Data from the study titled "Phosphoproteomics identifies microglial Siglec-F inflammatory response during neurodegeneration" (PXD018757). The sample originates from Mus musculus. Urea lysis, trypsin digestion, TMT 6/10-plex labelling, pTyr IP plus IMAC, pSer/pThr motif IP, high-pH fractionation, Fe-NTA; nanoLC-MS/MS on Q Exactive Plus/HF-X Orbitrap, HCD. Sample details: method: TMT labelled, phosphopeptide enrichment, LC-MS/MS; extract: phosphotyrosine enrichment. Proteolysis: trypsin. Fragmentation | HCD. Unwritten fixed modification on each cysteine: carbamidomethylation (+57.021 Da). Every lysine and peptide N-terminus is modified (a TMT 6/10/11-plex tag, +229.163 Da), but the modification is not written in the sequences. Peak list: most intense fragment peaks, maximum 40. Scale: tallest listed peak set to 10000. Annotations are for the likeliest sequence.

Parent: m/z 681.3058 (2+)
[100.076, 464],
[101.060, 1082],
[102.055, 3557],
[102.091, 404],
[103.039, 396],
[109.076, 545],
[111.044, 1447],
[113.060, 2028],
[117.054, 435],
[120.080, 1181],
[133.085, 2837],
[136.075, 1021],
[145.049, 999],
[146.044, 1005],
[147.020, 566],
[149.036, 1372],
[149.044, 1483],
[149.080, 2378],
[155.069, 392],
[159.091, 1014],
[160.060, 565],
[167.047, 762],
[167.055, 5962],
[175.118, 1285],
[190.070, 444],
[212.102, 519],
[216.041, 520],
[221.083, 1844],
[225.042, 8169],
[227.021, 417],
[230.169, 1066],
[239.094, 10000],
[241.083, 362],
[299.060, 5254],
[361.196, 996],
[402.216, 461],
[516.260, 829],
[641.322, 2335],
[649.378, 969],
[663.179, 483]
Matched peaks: 175.12 = y1; 361.20 = y2; 402.22 = b2; 516.26 = b3; 102.06 = immonium E; 136.08 = immonium Y; 159.09 = immonium W; 216.04 = immonium Y(ph); 230.17 = whole tag
Interpretation: GDNIY[+79.9663]EWR (confidence 90%)
Modified residues: phosphorylation on Y5
Chemical formula: C55[13C]4H86N14[15N]O20P
Calculated monoisotopic mass: 1360.6016 Da
Precursor error: -3.3 ppm
Bond coverage: 4 of 7
Measured neutral mass: 1360.597 Da
Order not shown by the fragments: G1-D2, I4-E6